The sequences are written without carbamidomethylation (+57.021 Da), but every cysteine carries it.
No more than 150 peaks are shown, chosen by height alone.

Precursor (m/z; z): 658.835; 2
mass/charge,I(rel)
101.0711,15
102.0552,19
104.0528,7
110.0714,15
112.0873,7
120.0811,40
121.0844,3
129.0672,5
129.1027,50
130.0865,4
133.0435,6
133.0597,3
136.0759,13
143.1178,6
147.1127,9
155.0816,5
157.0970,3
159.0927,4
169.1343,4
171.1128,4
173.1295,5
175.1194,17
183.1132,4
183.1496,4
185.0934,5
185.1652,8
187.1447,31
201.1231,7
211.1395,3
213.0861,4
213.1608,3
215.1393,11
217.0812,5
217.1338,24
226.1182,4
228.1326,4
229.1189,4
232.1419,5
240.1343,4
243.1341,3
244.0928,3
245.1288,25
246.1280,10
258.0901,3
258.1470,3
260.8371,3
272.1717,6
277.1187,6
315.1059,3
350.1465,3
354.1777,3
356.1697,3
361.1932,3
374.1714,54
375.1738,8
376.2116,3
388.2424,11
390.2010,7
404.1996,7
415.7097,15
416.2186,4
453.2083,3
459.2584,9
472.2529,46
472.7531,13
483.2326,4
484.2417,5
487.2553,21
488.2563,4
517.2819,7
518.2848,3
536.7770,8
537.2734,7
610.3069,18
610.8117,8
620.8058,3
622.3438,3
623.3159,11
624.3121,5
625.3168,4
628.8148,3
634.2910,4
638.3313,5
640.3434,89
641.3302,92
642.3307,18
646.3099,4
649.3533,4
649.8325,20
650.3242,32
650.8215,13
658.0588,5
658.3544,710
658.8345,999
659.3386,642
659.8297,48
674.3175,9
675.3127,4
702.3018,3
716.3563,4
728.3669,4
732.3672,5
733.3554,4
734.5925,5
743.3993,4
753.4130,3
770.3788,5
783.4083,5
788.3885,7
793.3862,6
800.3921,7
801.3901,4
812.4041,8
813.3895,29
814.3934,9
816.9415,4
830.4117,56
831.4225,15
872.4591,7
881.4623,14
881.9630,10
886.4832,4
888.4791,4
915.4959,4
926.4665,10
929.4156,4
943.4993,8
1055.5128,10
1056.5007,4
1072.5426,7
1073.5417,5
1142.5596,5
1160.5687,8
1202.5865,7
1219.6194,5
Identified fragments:
ion	m/z
y1 +R	175.1194
y2 +G	232.1419
y3 +R	388.2424
y4 +E	517.2819
y6 +SE	733.3554
y7 +P	830.4117
y7++	415.7097
y8 +L	943.4993
y8++	472.2529
y9 +E	1072.5426
y9++	536.7770
y10 +F	1219.6194
y10++	610.3069
b2 +PF	245.1288
b3 +E	374.1714
b4 +L	487.2553
b7 +PSE	800.3921
b8 +E	929.4156
b10 +RG	1142.5596
y7-H2O	812.4041
y7-NH3	813.3895
y8-NH3	926.4665
y9-NH3	1055.5128
y10-NH3	1202.5865
a2	217.1338
a4	459.2584
p-H2O++	649.8325
p-NH3++	650.3242
p++	658.8345
internal PS-CO	157.0970
internal PS	185.0934
internal EL-CO	215.1393
internal SE	217.0812
internal EL	243.1341
internal FE	277.1187
internal FEL	390.2010
immonium E	102.0552
immonium R-NH3	112.0873
immonium F	120.0811
immonium F iso1	121.0844
b3 iso1	375.1738
y8++ iso1	472.7531
b4 iso1	488.2563
y4 iso1	518.2848
y9++ iso1	537.2734
y10++ iso1	610.8117
p-NH3++ iso1	650.8215
p++ iso1	659.3386
b7 iso1	801.3901
y7-NH3 iso1	814.3934
y7 iso1	831.4225
y9 iso1	1073.5417
Call: PFELPSEERGR
Chance of being right: 0.99
Next best: none close
Modified residues: none | Intensity explained: 62% | Bond coverage: 9 of 10 | Observed mass: 1315.655 Da | Termini: one end was not made by the enzyme

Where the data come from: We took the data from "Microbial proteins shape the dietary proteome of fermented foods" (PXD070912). Metaproteomic survey of 17 fermented foods, each analysed in triplicate, to measure how much microbial protein contributes to the food proteome. This subset holds three tempeh runs. Sample details: material: tempeh; extract: SDS lysate, S-Trap tryptic peptides. The digest was prepared with trypsin. Tandem mass spectra were obtained on Orbitrap Exploris 480 by means of HCD fragmentation.